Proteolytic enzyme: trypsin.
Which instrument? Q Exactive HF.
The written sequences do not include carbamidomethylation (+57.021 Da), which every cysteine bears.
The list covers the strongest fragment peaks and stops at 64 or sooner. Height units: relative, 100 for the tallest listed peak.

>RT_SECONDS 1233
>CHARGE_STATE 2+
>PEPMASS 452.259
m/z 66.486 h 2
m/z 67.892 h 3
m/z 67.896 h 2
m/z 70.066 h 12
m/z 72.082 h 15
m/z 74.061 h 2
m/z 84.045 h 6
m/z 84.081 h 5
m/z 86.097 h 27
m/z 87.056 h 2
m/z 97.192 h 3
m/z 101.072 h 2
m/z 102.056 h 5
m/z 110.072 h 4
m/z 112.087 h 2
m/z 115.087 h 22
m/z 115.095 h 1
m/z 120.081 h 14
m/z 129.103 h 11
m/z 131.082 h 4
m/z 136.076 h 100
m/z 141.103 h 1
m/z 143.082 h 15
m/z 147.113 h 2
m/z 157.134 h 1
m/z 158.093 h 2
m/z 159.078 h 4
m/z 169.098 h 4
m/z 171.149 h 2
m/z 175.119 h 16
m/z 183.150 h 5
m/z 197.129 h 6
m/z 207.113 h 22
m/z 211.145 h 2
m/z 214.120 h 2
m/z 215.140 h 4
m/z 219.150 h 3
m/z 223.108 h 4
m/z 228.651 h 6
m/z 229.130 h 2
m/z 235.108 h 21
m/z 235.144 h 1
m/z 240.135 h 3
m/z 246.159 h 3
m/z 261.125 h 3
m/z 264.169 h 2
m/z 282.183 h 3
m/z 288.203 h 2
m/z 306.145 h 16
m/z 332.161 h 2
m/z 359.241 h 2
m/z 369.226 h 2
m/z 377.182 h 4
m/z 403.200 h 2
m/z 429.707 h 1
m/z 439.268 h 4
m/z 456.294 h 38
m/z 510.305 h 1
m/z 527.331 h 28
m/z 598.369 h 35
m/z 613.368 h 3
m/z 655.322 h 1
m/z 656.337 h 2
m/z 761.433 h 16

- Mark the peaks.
  y1 +R	175.119
y2 +A	246.159
y3 +I	359.241
y4 +P	456.294
y4^2	228.651
y5 +A	527.331
y5^2	264.169
y6 +A	598.369
y7 +Y	761.433
b2 +AA	143.082
b3 +Y	306.145
b4 +A	377.182
y1-17	158.093
y2-17	229.130
y4-17	439.268
y5-17	510.305
a2	115.087
AP-28 internal	141.103
AP internal	169.098
PI-28 internal	183.150
AY-28 internal	207.113
PI internal	211.145
AY internal	235.108
AAP internal	240.135
API internal	282.183
YAAP internal	403.200
Imm-P	70.066
Imm-L/I	86.097
Imm-R-17	112.087
Imm-Y	136.076

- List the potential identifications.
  {"AAYAAPIAR": "99%"}

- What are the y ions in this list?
  y1, y2, y3, y4, y5, y6 and y7.